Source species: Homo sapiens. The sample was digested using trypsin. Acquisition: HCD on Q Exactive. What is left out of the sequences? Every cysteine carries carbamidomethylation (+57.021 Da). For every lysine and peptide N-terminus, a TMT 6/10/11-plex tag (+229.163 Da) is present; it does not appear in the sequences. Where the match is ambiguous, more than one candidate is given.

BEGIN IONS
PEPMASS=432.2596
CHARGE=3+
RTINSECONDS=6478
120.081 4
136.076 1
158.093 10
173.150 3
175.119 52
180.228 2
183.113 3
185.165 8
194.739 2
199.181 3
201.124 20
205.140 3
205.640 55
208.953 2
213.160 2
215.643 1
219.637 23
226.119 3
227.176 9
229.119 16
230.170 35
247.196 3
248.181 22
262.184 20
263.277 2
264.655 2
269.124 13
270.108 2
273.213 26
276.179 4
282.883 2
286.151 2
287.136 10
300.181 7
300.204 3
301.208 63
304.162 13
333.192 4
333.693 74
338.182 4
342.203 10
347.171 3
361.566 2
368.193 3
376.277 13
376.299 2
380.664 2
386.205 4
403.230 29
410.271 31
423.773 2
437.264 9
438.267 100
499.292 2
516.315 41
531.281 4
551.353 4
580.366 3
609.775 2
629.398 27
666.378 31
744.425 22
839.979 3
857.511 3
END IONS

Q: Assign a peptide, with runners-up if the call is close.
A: AHLDILVER (0.99)

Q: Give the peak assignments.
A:
  158.093 y1-NH3
  175.119 y1
  185.165 LV-CO internal
  199.181 IL-CO internal
  201.124 LD-CO internal
  213.160 LV internal
  219.637 b2(2+)
  227.176 IL internal
  229.119 LD internal
  230.170 whole tag
  273.213 a1
  276.179 b3(2+)
  286.151 y2-H2O
  287.136 y2-NH3
  301.208 b1
  304.162 y2
  333.693 b4(2+)
  342.203 LDI internal
  386.205 y3-NH3
  403.230 y3
  410.271 a2
  438.267 b2
  499.292 y4-NH3
  516.315 y4
  551.353 b3
  629.398 y5
  666.378 b4
  744.425 y6
  857.511 y7

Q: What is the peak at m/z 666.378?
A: At m/z 666.378: b4, corresponding to the first 4 residues (AHLD), charge 1+.

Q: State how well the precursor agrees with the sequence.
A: Taking 432.2609 as the calculated m/z, the error equals -2.9 ppm.